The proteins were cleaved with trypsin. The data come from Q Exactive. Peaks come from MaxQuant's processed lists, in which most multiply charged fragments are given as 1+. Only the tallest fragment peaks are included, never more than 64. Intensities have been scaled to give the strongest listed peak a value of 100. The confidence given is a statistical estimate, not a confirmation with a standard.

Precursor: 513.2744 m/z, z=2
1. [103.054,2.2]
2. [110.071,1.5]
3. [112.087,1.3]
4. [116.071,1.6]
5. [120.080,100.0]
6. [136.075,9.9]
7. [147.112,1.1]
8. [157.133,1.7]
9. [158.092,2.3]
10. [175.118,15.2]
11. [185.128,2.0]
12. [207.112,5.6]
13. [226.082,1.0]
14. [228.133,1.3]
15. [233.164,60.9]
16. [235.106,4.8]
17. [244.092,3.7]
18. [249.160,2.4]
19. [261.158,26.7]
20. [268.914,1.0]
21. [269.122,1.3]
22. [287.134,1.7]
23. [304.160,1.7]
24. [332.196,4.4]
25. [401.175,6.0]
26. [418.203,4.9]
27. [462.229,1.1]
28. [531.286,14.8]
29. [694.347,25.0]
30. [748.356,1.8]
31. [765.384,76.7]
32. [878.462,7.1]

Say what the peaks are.
| m/z | ion |
|---|---|
| 175.12 | y1 |
| 304.16 | y2 |
| 418.20 | y3 |
| 531.29 | y4 |
| 694.35 | y5 |
| 765.38 | y6 |
| 878.46 | y7 |
| 261.16 | b2 |
| 332.20 | b3 |
| 158.09 | y1-NH3 |
| 287.13 | y2-NH3 |
| 401.18 | y3-NH3 |
| 748.36 | y6-NH3 |
| 233.16 | a2 |
| 157.13 | int. LA-CO |
| 185.13 | int. LA |
| 207.11 | int. AY-CO |
| 226.08 | int. NE-H2O |
| 228.13 | int. IN |
| 235.11 | int. AY |
| 244.09 | int. NE |
| 462.23 | int. AYIN |
| 112.09 | R-NH3 immonium |
| 120.08 | F immonium |
| 136.08 | Y immonium |

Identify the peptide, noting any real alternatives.
FLAYINER
ID confidence: very high

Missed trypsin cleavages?
Count: 0.

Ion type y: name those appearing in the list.
y1, y2, y3, y4, y5, y6 and y7.

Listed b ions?
b2 and b3.